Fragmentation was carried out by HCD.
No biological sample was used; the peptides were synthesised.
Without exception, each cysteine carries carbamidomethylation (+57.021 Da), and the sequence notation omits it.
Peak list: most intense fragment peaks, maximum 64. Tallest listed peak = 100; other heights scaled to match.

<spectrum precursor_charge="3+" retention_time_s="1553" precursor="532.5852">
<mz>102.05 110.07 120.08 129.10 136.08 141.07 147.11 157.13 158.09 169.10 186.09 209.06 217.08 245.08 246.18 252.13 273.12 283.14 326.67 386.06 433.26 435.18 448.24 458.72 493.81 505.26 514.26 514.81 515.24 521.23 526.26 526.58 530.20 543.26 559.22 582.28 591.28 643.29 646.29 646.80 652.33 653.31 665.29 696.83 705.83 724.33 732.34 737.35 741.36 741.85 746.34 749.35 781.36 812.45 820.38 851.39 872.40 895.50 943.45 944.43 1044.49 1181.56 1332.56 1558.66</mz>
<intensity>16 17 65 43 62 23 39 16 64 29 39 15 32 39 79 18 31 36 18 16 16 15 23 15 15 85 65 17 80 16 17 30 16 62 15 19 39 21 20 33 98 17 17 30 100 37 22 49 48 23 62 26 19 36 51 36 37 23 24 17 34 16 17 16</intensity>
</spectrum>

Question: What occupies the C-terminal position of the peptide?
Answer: Lysine, i.e. K.

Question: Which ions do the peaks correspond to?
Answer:
147.11  y1
246.18  y2
448.24  y4
505.26  y5
652.33  y6
326.67  y6++
872.40  y8
943.45  y9
1044.49  y10
1181.56  y11
591.28  y11++
705.83  y13++
741.36  y14++
186.09  b2
653.31  b6
724.33  b7
781.36  b8
944.43  b9
129.10  y1-H2O
582.28  y11-H2O++
646.80  y12-NH3++
696.83  y13-H2O++
732.34  y14-H2O++
1332.56  b13-H2O
158.09  a2
526.58  p-H2O+++
110.07  Imm-H
120.08  Imm-F
136.08  Imm-Y

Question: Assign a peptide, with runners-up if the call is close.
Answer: NATQHTAGYFGSDVK, 0.99